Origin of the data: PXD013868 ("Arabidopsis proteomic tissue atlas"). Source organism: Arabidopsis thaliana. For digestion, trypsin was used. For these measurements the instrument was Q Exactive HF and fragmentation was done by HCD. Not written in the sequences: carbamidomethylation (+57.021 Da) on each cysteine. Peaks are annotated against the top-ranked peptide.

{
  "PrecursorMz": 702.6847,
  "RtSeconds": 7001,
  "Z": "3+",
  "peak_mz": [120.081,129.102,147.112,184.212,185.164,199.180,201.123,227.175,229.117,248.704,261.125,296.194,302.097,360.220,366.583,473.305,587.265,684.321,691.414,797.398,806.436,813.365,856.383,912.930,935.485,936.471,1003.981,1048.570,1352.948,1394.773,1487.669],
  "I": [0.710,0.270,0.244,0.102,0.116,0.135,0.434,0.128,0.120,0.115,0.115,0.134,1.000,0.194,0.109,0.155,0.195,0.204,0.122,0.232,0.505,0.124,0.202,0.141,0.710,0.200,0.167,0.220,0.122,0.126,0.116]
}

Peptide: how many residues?
Peptide length = 18 residues.

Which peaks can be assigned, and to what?
147.112 (y1 +K), 360.220 (y3 +NV), 473.305 (y4 +L), 691.414 (y6 +AF), 806.436 (y7 +D), 935.485 (y8 +E), 1048.570 (y9 +L), 1003.981 (y17^2), 229.117 (b2 +VE), 587.265 (b5 +KDD), 684.321 (b6 +P), 797.398 (b7 +L), 129.102 (y1-H2O), 201.123 (a2), 120.081 (Imm-F)

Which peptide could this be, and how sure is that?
{"VEKDDPLCTLEDAFLNVK": "99%"}

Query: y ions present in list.
y1, y3, y4, y6, y7, y8, y9 and y17.

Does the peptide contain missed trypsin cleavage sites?
Count: 1. Location: after K3.

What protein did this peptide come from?
Glycerophosphodiester phosphodiesterase GDPD3 (GDPD3, Q680A6), residues 147 to 164 (not unique: other genes encoding it, 4).